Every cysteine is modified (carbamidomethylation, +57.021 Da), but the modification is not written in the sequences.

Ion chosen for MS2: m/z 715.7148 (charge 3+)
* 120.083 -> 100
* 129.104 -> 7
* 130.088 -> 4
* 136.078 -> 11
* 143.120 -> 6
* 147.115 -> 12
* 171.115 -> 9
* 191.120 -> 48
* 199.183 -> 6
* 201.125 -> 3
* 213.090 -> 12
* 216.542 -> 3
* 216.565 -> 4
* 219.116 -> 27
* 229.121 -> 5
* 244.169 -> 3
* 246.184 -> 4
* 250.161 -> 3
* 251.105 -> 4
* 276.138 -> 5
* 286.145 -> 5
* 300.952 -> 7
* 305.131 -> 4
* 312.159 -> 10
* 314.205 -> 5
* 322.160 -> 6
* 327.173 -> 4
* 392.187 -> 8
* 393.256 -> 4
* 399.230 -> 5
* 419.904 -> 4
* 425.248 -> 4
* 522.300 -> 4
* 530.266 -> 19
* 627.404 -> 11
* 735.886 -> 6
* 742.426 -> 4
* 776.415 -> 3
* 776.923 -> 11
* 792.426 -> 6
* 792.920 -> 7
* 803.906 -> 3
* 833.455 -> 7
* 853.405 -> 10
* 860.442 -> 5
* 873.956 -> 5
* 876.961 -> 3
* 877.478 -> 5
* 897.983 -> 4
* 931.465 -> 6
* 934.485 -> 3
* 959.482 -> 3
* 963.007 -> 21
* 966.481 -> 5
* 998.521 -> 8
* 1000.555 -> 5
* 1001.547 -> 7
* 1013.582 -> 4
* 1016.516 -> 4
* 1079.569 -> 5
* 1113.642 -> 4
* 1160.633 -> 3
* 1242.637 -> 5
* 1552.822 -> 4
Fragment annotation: y5 at 530.266, y1 at 147.115, immonium Y at 136.078, y7 at 853.405, b2 at 171.115, int(LDY) at 392.187, y1-H2O at 129.104, a2 at 143.120, y15 2+ at 931.465, y12 2+ at 735.886, y13 2+ at 792.426, y14 2+ at 873.956, b4 at 399.230, y10 at 1242.637, y8 at 966.481, int(GLD) at 286.145, y9 at 1079.569, y17 2+ at 1016.516, y1-NH3 at 130.088
What it could be:
* LGLDYLDLYLIHWPGNDK 99%
Theoretical neutral mass: 2144.0942 Da
Intensity explained: 25%
Bond coverage: 12 of 17
Protein: Aldo/keto reductase (pgoN, A0A1D2LJN4)
Protein positions: 105-122
Species: Brochothrix thermosphacta
Measured neutral mass: 2144.123 Da

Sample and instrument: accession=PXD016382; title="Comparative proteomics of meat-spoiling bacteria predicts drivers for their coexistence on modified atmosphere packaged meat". Experimental condition: material: bacterial cells; medium: meat simulation medium; time: exponential growth phase. Proteolysis: trypsin. Acquisition: HCD on Q Exactive HF-X.